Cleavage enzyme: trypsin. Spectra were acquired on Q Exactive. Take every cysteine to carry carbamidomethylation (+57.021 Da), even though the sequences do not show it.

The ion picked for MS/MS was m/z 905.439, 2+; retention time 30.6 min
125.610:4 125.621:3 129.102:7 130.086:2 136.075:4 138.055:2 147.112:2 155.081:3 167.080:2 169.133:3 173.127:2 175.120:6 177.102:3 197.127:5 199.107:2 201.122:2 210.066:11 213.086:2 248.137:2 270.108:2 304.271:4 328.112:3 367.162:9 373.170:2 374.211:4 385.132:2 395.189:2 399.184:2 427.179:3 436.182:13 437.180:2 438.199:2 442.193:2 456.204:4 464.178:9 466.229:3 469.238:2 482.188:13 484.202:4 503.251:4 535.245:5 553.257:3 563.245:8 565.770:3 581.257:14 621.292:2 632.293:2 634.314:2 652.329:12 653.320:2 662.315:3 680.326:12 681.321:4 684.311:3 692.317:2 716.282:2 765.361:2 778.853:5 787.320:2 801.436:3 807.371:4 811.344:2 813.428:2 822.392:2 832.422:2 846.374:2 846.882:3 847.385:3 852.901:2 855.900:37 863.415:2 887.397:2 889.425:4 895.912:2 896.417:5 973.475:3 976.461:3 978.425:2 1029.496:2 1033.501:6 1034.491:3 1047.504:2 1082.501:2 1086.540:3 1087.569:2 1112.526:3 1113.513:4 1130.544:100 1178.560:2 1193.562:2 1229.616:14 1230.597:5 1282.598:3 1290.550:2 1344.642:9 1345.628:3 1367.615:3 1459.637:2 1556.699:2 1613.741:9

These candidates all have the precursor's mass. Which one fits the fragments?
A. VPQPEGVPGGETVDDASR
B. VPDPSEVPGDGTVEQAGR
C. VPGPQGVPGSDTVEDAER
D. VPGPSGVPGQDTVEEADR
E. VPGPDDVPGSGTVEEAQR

(E)
b and y ions that find a matching peak: 8 for A, 5 for B, 7 for C, 7 for D and 22 for E.

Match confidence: near certain, 99%
Matched peaks: 155.081: int PG | 169.133: a2 | 173.127: int TV-28 | 175.120: y1 | 197.127: b2 | 201.122: int TV | 213.086: int PD | 270.108: int GPD | 328.112: int PDD | 367.162: int PGPD | 374.211: y3 | 385.132: int GPDD | 427.179: int PDDV | 466.229: b5 | 482.188: int PGPDD | 503.251: y4 | 553.257: a6 | 563.245: b6-18 | 565.770: y11^2 | 581.257: b6 | 632.293: y5 | 652.329: a7 | 662.315: b7-18 | 680.326: b7 | 778.853: y15^2 | 807.371: y16^2 | 832.422: y7 | 846.882: y17-18^2 | 847.385: y17-17^2 | 855.900: y17^2 | 889.425: y8 | 896.417: parent-18^2 | 976.461: y9 | 1033.501: y10 | 1112.526: y11-18 | 1113.513: y11-17 | 1130.544: y11 | 1178.560: b13 | 1229.616: y12 | 1344.642: y13 | 1556.699: y15 | 1613.741: y16